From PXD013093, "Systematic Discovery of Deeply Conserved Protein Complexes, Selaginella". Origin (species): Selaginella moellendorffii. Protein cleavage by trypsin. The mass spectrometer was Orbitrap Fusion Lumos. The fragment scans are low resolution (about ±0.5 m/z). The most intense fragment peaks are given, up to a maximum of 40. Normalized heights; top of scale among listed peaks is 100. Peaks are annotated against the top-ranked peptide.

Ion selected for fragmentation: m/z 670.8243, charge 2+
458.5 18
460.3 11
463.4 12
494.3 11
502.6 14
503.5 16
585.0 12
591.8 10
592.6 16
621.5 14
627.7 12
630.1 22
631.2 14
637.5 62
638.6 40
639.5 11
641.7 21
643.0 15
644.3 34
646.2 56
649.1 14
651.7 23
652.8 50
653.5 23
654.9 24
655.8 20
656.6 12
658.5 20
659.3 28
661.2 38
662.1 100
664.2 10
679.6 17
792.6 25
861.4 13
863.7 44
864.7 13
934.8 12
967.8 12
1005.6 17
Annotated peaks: {"460.3": "b5-H2O", "463.4": "y5", "592.6": "y6", "662.1": "p-H2O++", "679.6": "y7", "792.6": "y8", "863.7": "y9", "864.7": "y9 isotope", "934.8": "y10"}
Plausible peptides: {"ASM[Oxidation]TAALSESTAGK": 0.99}
PTMs: oxidation on M3
Molecular formula: C53H93N15O23S
Monoisotopic mass: 1339.6289 Da
Precursor mass error: +3.8 ppm
Intensity explained: 27%
Residues whose order the peaks leave open: A1-T4, S10-K14